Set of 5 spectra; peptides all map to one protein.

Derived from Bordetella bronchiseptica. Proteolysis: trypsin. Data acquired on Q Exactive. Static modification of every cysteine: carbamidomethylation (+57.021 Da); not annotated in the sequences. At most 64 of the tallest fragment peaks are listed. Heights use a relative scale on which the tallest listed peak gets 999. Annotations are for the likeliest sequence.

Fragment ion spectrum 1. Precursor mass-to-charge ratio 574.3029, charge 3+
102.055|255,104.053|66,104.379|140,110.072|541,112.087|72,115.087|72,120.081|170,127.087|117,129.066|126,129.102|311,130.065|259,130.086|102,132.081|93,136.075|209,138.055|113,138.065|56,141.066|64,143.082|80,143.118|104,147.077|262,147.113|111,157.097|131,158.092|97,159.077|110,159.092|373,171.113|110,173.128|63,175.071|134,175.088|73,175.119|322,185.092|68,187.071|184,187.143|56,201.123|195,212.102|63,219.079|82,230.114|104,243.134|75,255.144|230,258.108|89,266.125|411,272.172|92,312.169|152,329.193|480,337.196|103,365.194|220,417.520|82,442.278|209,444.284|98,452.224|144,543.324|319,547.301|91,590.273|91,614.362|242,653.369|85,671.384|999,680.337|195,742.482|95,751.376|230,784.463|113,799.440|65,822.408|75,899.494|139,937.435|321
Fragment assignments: y1 175.12, y2 272.17, y3 329.19, y4 442.28, y5 543.32, y6 614.36, y7 671.38, y8 784.46, y9 899.49, b2 129.07, b3 266.13, b4 365.19, b5 452.22, b7 680.34, b8 751.38, b9 822.41, b10 937.44, y1-NH3 158.09, y2-NH3 255.14, y3-NH3 312.17, y7-H2O 653.37, b6-H2O 547.30, a4 337.20, internal-AA-CO 115.09, internal-AA 143.08, internal-LG-CO 143.12, internal-DA-CO 159.08, internal-LG 171.11, internal-SI-CO 173.13, internal-DA 187.07, internal-SI 201.12, internal-GAT-H2O 212.10, internal-GAT 230.11, internal-DAA 258.11, imm(H) 110.07, imm(R-NH3) 112.09
Likeliest peptide: AGHVSIDAADLGATLGPR (99%)

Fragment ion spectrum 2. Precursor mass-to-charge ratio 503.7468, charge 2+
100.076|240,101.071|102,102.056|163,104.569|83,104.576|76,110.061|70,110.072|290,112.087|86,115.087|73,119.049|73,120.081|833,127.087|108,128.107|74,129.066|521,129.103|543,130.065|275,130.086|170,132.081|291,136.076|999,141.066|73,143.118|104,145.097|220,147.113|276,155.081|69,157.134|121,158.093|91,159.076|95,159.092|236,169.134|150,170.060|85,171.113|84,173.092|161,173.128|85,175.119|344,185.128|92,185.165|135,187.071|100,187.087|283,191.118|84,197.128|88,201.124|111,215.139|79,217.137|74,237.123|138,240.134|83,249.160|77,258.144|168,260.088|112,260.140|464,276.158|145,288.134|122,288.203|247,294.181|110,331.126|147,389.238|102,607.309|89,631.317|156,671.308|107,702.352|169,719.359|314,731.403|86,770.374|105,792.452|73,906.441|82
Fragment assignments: y1 147.11, y2 276.16, y3 389.24, y7 719.36, b2 288.13, y1-H2O 129.10, y1-NH3 130.09, y2-H2O 258.14, a2 260.14, imm(E) 102.06, imm(W) 159.09
Likeliest peptide: TWSGDALEK (98%)

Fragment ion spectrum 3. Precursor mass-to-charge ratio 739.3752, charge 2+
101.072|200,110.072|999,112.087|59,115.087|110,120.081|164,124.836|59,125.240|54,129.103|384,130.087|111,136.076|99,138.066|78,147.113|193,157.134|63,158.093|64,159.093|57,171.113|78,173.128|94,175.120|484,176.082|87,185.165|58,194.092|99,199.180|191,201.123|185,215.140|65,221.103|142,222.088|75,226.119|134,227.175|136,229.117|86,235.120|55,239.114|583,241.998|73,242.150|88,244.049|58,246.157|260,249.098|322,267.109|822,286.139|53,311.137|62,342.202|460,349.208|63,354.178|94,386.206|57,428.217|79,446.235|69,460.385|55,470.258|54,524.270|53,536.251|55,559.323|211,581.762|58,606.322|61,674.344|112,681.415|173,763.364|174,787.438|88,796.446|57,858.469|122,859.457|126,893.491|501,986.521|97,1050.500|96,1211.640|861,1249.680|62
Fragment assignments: y1 175.12, y2 246.16, y4 446.24, y5 559.32, y6 674.34, y7 787.44, y8 858.47, y9 986.52, y11 1211.64, y11++ 606.32, b2 267.11, y1-NH3 158.09, b2-H2O 249.10, a2 239.11, internal-ID-CO 201.12, internal-PQ 226.12, internal-ID 229.12, internal-PQQ 354.18, internal-QAID 428.22, imm(Q) 101.07, imm(H) 110.07, imm(R-NH3) 112.09
Likeliest peptide: HEPQQAIDLAEAR (99%)
Apparently also in the isolation window: ILDIQPDKLHQR (2+, m/z 738.42): b2 227.18, b3 342.20, y5 681.42, y6 796.45, y7 893.49

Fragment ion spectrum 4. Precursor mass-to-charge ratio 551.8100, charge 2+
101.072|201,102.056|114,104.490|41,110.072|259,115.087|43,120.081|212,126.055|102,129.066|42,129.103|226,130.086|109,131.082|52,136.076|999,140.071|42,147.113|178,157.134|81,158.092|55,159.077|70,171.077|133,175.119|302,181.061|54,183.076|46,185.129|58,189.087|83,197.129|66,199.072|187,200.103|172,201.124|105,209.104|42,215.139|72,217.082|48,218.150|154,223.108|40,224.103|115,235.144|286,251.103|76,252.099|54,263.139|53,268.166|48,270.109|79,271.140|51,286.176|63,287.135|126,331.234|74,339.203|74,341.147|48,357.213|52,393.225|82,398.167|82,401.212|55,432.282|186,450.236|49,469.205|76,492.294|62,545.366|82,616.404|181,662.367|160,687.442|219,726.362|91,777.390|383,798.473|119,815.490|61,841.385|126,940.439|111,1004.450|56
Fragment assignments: y1 147.11, y2 218.15, y3 331.23, y4 432.28, y5 545.37, y6 616.40, y7 687.44, b2 217.08, y1-H2O 129.10, y1-NH3 130.09, y2-NH3 201.12, y8-NH3 798.47, b2-H2O 199.07, b3-H2O 270.11, b4-H2O 398.17, b5-H2O 469.21, a1 102.06, a2 189.09, internal-ALT-H2O 268.17, internal-AQA 271.14, internal-ALT 286.18, internal-SAQ 287.14, internal-AALT 357.21, imm(Q) 101.07
Likeliest peptide: ESAQAALTLAK (99%)
Apparently also in the isolation window: VYDSM(ox)VAFR (2+, m/z 552.26): y1 175.12, b2 263.14, y3 393.23, y4 492.29, y6 726.36, y7 841.39, y8 1004.45

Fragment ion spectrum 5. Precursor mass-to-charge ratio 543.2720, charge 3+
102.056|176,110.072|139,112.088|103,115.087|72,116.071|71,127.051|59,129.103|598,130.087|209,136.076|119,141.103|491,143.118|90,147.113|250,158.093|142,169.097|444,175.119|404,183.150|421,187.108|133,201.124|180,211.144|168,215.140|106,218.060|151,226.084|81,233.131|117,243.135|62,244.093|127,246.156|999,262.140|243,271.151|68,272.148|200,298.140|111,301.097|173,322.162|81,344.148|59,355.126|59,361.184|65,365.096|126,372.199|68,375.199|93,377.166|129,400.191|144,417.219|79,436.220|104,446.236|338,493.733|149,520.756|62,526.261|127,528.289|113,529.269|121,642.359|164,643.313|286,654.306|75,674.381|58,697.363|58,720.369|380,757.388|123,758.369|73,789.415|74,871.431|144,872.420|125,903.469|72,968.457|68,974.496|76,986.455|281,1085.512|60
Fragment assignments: y1 175.12, y2 246.16, y3 375.20, y4 446.24, y5++ 272.15, y6 642.36, y7 757.39, y8 872.42, b2 271.15, b3 400.19, b4 528.29, b5 643.31, b5++ 322.16, b7 871.43, b7++ 436.22, b8 986.46, b8++ 493.73, b9 1085.51, y1-NH3 158.09, y5-NH3 526.26, b8-H2O 968.46, a3 372.20, internal-PAE 298.14, internal-DLD 344.15, imm(E) 102.06, imm(R-NH3) 112.09
Likeliest peptide: RNEKDLDDVPAEAR (99%)

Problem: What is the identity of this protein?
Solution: Lon protease (lon_1, A0ABR4RBB9).

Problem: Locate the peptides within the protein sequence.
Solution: HEPQQAIDLAEAR (306-318), AGHVSIDAADLGATLGPR (567-584), ESAQAALTLAK (638-648), TWSGDALEK (649-657), RNEKDLDDVPAEAR (735-748).

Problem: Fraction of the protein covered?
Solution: The sequence coverage is 65 of 783 residues, equal to 8%.